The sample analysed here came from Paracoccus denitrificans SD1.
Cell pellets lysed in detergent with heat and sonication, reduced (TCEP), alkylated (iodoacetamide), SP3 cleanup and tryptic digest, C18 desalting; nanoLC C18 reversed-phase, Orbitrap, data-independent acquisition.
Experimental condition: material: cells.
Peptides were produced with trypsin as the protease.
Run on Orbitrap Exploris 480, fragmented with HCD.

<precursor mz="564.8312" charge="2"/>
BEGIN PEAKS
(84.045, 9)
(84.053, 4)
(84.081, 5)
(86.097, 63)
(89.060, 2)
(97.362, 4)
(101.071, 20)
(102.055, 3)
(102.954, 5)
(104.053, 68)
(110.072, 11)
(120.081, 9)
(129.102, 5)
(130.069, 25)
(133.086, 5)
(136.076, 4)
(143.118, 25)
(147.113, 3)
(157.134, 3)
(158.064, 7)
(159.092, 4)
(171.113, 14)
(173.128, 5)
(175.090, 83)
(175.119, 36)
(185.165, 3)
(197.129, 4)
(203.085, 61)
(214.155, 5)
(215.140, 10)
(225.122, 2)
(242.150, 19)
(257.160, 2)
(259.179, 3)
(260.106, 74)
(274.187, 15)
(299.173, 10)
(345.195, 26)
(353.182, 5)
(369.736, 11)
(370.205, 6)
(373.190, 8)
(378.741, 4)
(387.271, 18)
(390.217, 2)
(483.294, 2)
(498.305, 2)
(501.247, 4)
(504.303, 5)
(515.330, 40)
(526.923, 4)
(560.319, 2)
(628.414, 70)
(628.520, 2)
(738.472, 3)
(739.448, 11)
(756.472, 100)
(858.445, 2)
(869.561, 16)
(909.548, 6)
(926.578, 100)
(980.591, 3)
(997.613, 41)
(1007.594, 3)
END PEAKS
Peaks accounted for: 84.05 (imm Q-NH3); 86.10 (imm L/I); 101.07 (imm Q); 104.05 (imm M); 143.12 (internal-GL-CO); 171.11 (internal-GL); 175.09 (a2+); 175.12 (y1+); 203.09 (b2+); 214.16 (internal-LQ-CO); 242.15 (internal-LQ); 257.16 (y2-NH3+); 260.11 (b3+); 274.19 (y2+); 299.17 (internal-GLQ); 345.20 (a4+); 370.21 (internal-QLQ); 373.19 (b4+); 378.74 (y6++); 387.27 (y3+); 483.29 (internal-LQLQ); 498.31 (y4-NH3+); 501.25 (b5+); 515.33 (y4+); 628.41 (y5+); 739.45 (y6-NH3+); 756.47 (y6+); 869.56 (y7+); 909.55 (y8-NH3+); 926.58 (y8+); 980.59 (y9-NH3+); 997.61 (y9+)
Potential peptides:
1. MAGLQLQLVR | 99%
Chemical formula: C49H89N15O13S | Calculated mass: 1127.6485 Da | Bonds covered: 9 of 9 | Protein's organism: Paracoccus denitrificans | Order not fixed by the main ion series: none